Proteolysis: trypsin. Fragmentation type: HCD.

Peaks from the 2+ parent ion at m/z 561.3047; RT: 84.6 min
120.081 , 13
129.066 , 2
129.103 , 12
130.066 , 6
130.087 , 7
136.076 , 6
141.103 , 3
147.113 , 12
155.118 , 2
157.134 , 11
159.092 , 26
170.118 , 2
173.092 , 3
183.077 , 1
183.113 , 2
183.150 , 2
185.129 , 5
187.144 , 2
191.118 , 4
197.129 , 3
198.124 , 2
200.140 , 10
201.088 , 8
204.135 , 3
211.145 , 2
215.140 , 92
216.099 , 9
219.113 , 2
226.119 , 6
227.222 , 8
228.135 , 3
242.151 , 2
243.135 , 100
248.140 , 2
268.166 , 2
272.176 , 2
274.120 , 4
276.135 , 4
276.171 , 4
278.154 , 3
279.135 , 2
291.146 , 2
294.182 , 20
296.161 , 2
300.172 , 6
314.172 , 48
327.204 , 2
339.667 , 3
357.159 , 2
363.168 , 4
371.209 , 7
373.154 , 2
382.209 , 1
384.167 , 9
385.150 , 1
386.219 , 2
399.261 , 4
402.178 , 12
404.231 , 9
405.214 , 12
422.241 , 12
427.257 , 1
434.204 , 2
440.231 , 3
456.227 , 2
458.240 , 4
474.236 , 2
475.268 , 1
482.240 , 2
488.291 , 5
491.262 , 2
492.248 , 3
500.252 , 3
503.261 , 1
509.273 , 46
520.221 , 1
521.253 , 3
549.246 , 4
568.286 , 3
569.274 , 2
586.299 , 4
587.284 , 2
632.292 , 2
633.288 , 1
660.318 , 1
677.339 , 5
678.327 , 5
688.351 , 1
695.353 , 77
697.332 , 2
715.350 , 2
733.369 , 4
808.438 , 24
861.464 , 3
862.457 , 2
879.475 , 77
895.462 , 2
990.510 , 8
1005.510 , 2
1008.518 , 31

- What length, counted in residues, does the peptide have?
  A total of 9 residues.

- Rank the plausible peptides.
  IEAIWSQFK [very strong, 99%]

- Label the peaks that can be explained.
  imm F (120.081), y1-H2O (129.103), y1-NH3 (130.087), y1 (147.113), int. AI-CO (157.134), imm W (159.092), int. EA-CO (173.092), int. EA-H2O (183.077), int. AI (185.129), int. EA (201.088), a2 (215.140), int. SQ (216.099), b2 (243.135), int. QF-CO (248.140), int. IW-CO (272.176), int. WS (274.120), int. QF (276.135), y2-H2O (276.171), y2 (294.182), b3-H2O (296.161), int. IW (300.172), b3 (314.172), y5-NH3^2 (339.667), int. SQF (363.168), int. AIW (371.209), int. WSQ-H2O (384.167), a4 (399.261), int. WSQ (402.178), y3-H2O (404.231), y3-NH3 (405.214), y3 (422.241), b4 (427.257), int. AIWS (458.240), y4-H2O (491.262), y4-NH3 (492.248), int. EAIW (500.252), y4 (509.273), int. WSQF (549.246), y5-H2O (677.339), y5-NH3 (678.327), y5 (695.353), y6 (808.438), y7-H2O (861.464), y7 (879.475), y8-H2O (990.510), y8 (1008.518)

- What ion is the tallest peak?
  The peak at m/z 243.135 belongs to b2, i.e. the first 2 residues (IE), charge 1+.

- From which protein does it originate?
  Vitellogenin 6 precursor (vtg6, A0A8M1NG90), residues 359 to 367 (not unique: other genes encoding it, 4).

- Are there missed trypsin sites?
  Missed cleavages: none.

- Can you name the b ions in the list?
  b2, b3 and b4.